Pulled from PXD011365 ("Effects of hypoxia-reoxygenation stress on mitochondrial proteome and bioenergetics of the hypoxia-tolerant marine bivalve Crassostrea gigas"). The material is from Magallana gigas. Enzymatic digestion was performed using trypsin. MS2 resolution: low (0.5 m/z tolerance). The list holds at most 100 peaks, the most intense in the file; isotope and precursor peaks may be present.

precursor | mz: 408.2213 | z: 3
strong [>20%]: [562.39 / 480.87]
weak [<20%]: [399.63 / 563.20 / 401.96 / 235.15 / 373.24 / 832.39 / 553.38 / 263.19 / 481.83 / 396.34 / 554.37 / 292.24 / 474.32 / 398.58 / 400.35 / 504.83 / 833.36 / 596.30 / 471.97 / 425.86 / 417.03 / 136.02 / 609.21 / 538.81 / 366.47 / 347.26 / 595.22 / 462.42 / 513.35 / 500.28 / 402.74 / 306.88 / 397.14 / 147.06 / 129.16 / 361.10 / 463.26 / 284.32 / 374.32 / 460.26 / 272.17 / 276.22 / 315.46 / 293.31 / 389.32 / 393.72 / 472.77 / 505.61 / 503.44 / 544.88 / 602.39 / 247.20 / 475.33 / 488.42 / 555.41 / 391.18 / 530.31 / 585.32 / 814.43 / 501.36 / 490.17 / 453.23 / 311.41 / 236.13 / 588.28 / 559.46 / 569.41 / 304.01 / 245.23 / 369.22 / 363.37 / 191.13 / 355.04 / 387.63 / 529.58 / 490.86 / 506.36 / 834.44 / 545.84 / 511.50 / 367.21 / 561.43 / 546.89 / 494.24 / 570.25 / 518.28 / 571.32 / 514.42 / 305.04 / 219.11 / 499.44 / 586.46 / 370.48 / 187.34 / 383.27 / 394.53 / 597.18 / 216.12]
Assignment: VYKPNFTPEK - 99%
Chemical formula: C58H87N13O16; Calculated monoisotopic mass: 1221.6394 Da; Precursor error: +2.2 ppm; Matched intensity: 53%; Backbone bonds with an ion: 4 of 9
Fragment assignments: imm. Y 136.02; a2 235.15; b2 263.19; y3 373.24; y3 13C 374.32; b7(2+) 425.86; y8-H2O(2+) 471.97; y8(2+) 480.87; b9(2+) 538.81; y9-H2O(2+) 553.38; y9(2+) 562.39